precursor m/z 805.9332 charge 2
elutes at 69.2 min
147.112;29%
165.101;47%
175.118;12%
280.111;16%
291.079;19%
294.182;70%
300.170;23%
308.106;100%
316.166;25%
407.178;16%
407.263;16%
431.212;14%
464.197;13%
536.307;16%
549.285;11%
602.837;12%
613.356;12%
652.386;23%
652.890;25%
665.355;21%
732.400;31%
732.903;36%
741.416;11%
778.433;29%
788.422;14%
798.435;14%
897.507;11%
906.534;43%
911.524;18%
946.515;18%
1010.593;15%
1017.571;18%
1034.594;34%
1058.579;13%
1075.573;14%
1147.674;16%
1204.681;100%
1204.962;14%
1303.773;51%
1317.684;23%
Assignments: y1+ = 147.112 | a2+ = 280.111 | y2+ = 294.182 | b2+ = 308.106 | b3+ = 407.178 | y3+ = 407.263 | b4+ = 464.197 | y4+ = 536.307 | y11++ = 652.386 | y11++ M+1 = 652.890 | y5+ = 665.355 | y12++ = 732.400 | y12++ M+1 = 732.903 | y6+ = 778.433 | y7+ = 906.534 | b8+ = 946.515 | y8-NH3+ = 1017.571 | y8+ = 1034.594 | b9+ = 1075.573 | y9+ = 1147.674 | y10+ = 1204.681 | y11+ = 1303.773 | b11+ = 1317.684
Top candidate: FC(cam)VGLQKIEEIFK - 0.99
PTMs: carbamidomethylation on C2
Formula: C75H119N17O20S
Calculated mass: 1609.8538 Da
Precursor error: -1.2 ppm
Explained intensity: 73%
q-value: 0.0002

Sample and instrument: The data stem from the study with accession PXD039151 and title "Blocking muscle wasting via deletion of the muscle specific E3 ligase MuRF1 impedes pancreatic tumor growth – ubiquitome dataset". The sample under study is from Mus musculus. The sample: material: tibialis anterior muscle (pooled); extract: diGly (K-ε-GG) ubiquitin remnant peptide enrichment. Protein cleavage by trypsin. Setup: Orbitrap Fusion Lumos, HCD.